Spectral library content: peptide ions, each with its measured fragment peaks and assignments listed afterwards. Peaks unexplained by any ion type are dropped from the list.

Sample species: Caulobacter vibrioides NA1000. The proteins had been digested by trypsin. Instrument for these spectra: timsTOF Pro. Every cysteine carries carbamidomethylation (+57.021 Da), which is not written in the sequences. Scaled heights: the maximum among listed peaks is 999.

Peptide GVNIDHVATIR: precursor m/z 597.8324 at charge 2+
271.138   113 "b3"
348.712   49 "y6(2+)"
356.230   33 "a4"
384.227   29 "b4"
389.251   44 "y3"
460.286   200 "y4"
559.358   150 "y5"
569.316   18 "y10(2+)"
589.327   48 "p-NH3(2+)"
636.306   73 "b6"
696.416   180 "y6"
707.388   19 "a7"
735.382   68 "b7"
806.407   38 "b8"
811.437   365 "y7"
906.506   41 "y8-H2O"
924.526   137 "y8"
1021.547   17 "y9-NH3"
1038.569   23 "y9"
1194.657   999 "p"
Match probability: 99%

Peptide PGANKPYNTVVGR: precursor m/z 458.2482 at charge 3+
226.119   148 "b3"
314.184   71 "y3-NH3"
323.134   41 "b4-NH3"
331.208   271 "y3"
364.697   47 "b7(2+)"
430.277   299 "y4"
451.225   71 "b5-NH3"
452.246   47 "p-H2O(3+)"
468.261   144 "b5"
517.288   113 "y9(2+)"
531.325   292 "y5"
601.330   46 "y11-NH3(2+)"
638.346   135 "y12(2+)"
645.368   500 "y6"
808.429   185 "y7"
905.485   999 "y8"
Match probability: 99%

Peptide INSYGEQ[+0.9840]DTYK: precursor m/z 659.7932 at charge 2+
228.136   79 "b2"
310.178   76 "y2"
316.113   88 "internal-GEQ[+0.9840]"
411.226   319 "y3"
422.171   74 "internal-NSYG"
594.252   101 "y10-H2O(2+)"
594.742   107 "y10-NH3(2+)"
650.794   86 "p-H2O(2+)"
651.284   236 "p-NH3(2+)"
655.299   517 "y5"
841.357   999 "y7"
1004.426   160 "y8"
1091.454   887 "y9"
1205.499   123 "y10"
Match probability: 98%

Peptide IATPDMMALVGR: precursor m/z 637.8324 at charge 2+
213.088   28 "internal-PD"
286.175   51 "b3"
331.205   75 "y3"
365.212   16 "b4-H2O"
378.113   18 "internal-DMM"
444.296   37 "y4"
515.329   232 "y5"
546.209   59 "internal-PDMMA"
628.827   72 "p-H2O(2+)"
646.371   177 "y6"
659.287   24 "internal-PDMMAL"
777.412   128 "y7"
892.436   152 "y8"
989.487   999 "y9"
1072.533   86 "y10-H2O"
1073.519   35 "y10-NH3"
1090.539   655 "y10"
1143.561   114 "y11-H2O"
1161.580   60 "y11"
Match probability: 99%

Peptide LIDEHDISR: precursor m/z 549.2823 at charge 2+
199.179   35 "a2"
229.117   27 "internal-ID"
262.148   90 "y2"
342.201   59 "b3"
369.680   106 "y6-H2O(2+)"
375.235   224 "y3"
427.194   29 "y7-H2O(2+)"
436.195   296 "y7(2+)"
483.735   33 "y8-H2O(2+)"
490.261   208 "y4"
497.163   96 "internal-DEHD"
627.317   113 "y5"
756.362   232 "y6"
871.385   999 "y7"
984.477   320 "y8"
1097.558   979 "p"
Match probability: 99%

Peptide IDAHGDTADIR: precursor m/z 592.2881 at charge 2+
271.173   20 "y2-NH3"
288.202   520 "y2"
409.220   169 "a4"
433.712   19 "y8-H2O(2+)"
437.213   147 "b4"
439.689   23 "b9-H2O(2+)"
494.233   51 "b5"
535.741   79 "y10(2+)"
575.311   120 "y5"
609.262   49 "b6"
729.351   35 "y7-H2O"
747.362   381 "y7"
884.424   193 "y8"
896.370   275 "b9"
955.462   229 "y9"
1009.443   20 "b10"
1183.570   999 "p"
Match probability: 99%